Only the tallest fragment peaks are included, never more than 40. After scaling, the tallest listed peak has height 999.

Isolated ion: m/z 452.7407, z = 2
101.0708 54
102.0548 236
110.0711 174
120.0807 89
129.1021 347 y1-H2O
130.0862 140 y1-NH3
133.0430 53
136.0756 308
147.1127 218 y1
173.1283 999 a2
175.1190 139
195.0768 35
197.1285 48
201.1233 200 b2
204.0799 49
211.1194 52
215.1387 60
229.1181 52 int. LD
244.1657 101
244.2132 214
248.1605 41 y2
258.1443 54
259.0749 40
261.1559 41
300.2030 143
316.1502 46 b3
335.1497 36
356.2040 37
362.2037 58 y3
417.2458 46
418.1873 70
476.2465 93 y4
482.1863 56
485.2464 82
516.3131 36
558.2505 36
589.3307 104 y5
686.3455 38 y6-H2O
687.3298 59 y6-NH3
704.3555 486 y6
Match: SLDLNNTK
Confidence in the match: 99%
Runners-up: none
Modified residues: none | Monoisotopic mass: 903.4662 Da | Explained intensity: 56% | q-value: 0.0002 | Order not shown by the fragments: S1-L2

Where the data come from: Species: Entamoeba histolytica HM-1:IMSS. The study asks which proteins bind the Rho small GTPase EhRacM, a negative regulator of macropinocytosis in Entamoeba histolytica. HA-tagged EhRacM and an empty HA vector (mock) were expressed in trophozoites, crosslinked, and immunoprecipitated with anti-HA. Three independent co-IP pairs were analysed by shotgun proteomics. Sample details: strain: HM-1:IMSS; material: trophozoites; genotype: HA-EhRacM overexpression; treatment: DSP crosslinking; medium: BIS medium; extract: anti-HA co-immunoprecipitation eluate. The digest was prepared with trypsin. MS instrument: Orbitrap Fusion Lumos.